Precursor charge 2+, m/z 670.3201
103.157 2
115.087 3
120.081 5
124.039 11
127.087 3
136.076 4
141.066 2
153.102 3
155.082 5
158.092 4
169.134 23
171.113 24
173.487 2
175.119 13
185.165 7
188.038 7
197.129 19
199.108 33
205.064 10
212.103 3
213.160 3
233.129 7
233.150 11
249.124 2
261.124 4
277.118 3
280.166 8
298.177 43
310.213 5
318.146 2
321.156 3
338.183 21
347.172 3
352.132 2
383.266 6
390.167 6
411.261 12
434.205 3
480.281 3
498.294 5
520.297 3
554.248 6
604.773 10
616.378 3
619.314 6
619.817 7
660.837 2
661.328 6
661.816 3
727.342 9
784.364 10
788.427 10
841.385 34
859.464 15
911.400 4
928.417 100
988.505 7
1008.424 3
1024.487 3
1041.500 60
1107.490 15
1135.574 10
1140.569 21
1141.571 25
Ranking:
1) GM(ox)FEAGDRQVTL	almost certain
PTMs: oxidation on M2
Bonds covered: 8 of 11
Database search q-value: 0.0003
Protein: Kelch domain-containing protein 4 (KLHDC4, Q8TBB5)
Residues: 449-460
Organism: Homo sapiens
Measured neutral mass: 1338.626 Da
Labelled peaks:
120.08 immonium F
141.07 b2-CH4SO
205.06 b2
233.15 y2
352.13 b3
554.25 b10++
604.77 b11++
616.38 y5
788.43 y7
859.46 y8
988.51 y9
1008.42 b9
1107.49 b10
1135.57 y10

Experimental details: This one is from Homo sapiens. The sample: run type: fraction series; strain: SK-N-MC expressing HLA-A*02:01; material: cells; health: Ewing sarcoma; treatment: interferon gamma; dose: 100 IU/mL; time: 24 h; extract: HLA class I peptides (bb7.2 immunoprecipitation); fraction: 2. There was no protease digestion in this experiment. Data were collected with HCD fragmentation on Orbitrap Fusion.